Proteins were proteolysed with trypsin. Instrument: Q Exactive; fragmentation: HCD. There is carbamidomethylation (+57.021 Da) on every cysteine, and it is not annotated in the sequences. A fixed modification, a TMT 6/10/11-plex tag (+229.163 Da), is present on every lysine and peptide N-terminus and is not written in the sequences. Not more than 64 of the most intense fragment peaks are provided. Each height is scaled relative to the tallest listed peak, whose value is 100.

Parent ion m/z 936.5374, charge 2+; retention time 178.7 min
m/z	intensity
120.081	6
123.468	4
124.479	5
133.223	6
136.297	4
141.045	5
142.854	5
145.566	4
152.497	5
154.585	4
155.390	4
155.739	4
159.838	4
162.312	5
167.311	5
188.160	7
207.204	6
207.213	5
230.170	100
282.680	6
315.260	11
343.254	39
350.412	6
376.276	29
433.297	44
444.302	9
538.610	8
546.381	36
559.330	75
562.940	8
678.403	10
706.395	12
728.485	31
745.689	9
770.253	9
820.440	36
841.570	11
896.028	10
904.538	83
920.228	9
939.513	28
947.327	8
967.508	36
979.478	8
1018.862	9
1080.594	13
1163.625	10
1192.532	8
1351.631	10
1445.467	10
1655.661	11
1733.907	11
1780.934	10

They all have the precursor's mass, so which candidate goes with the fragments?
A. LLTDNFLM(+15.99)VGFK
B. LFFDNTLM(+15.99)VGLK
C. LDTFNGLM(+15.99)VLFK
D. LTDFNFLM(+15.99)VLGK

The answer is D. In terms of matched b and y ions, the counts are 2 for A, 5 for B, 5 for C and 10 for D.

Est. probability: 99%
Ion assignments:
120.081: Imm-F
230.170: intact tag
315.260: a1+
343.254: b1+
376.276: y1+
433.297: y2+
444.302: b2+
546.381: y3+
559.330: b3+
678.403: a4+
706.395: b4+
728.485: y5-CH4SO+
820.440: b5+
841.570: y6-CH4SO+
904.538: precursor-CH4SO++
939.513: a6+
967.508: b6+
1080.594: b7+
1163.625: b8-CH4SO+